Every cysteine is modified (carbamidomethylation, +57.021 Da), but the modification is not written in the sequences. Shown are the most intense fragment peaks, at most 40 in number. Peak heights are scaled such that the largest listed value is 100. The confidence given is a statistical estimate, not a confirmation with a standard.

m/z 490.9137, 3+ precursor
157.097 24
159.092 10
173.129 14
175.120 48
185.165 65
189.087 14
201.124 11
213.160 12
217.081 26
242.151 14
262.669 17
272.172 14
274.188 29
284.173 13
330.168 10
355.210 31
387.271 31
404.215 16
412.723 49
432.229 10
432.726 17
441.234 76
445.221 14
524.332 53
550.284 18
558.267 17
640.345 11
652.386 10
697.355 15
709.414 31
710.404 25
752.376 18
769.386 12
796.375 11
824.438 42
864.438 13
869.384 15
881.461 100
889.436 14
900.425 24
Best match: ISELQMELNEHK, 90%
PTMs: none; Elemental formula: C62H103N17O22S; Calculated monoisotopic mass: 1469.7184 Da; Mass error: +0.6 ppm; Backbone bonds with an ion: 6 of 11; Taxon: Bombyx mori; Neutral mass: 1469.719 Da
Fragment ions:
a2: 173.13
b2: 201.12
y2: 284.17
b3: 330.17
y5: 640.35
y6: 769.39
y7: 900.43

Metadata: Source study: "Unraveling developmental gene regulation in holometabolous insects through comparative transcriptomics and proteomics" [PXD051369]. Species: Bombyx mori. Experimental condition: material: whole animal; time: egg, freshly laid (white); stage: egg. Proteins were subjected to digestion with trypsin. Acquisition: HCD on Orbitrap Exploris 480.